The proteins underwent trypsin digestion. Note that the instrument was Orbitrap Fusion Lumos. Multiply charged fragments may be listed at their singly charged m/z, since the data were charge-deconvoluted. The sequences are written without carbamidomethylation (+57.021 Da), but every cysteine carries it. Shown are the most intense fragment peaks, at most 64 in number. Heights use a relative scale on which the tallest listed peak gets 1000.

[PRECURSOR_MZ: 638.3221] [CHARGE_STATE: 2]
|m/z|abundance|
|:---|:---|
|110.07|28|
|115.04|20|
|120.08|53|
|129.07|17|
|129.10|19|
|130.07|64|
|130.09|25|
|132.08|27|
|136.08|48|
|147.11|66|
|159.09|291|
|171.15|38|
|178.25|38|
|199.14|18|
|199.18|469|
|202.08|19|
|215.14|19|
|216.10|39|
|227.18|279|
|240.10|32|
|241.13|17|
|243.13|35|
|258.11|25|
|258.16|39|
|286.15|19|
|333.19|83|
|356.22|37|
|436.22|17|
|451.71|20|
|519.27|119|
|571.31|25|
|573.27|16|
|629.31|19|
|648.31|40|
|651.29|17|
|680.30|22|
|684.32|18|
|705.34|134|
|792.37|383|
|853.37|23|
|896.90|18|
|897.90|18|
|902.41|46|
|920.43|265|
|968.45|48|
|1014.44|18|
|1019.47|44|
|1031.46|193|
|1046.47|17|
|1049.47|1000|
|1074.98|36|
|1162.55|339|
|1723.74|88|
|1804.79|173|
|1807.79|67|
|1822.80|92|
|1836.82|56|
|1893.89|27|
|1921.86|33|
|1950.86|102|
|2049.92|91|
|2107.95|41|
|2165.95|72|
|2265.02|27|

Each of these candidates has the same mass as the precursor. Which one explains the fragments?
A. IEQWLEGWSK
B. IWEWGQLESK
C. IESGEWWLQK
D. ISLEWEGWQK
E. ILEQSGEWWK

Pick E, ILEQSGEWWK. Count the b and y ions that match: 3 for A, 2 for B, 3 for C, 2 for D and 12 for E.

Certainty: firm
Fragment annotation: 147.11 (y1 +K); 333.19 (y2 +W); 519.27 (y3 +W); 648.31 (y4 +E); 705.34 (y5 +G); 792.37 (y6 +S); 920.43 (y7 +Q); 1049.47 (y8 +E); 1162.55 (y9 +L); 227.18 (b2 +IL); 356.22 (b3 +E); 571.31 (b5 +QS); 129.10 (y1-18); 130.09 (y1-17); 902.41 (y7-18); 451.71 (y7-18^2+); 1031.46 (y8-18); 573.27 (y9-17^2+); 199.18 (a2); 629.31 (p-18^2+); 215.14 (int LE-28); 216.10 (int QS); 240.10 (int EQ-18); 243.13 (int LE); 258.11 (int EQ); 159.09 (immonium W)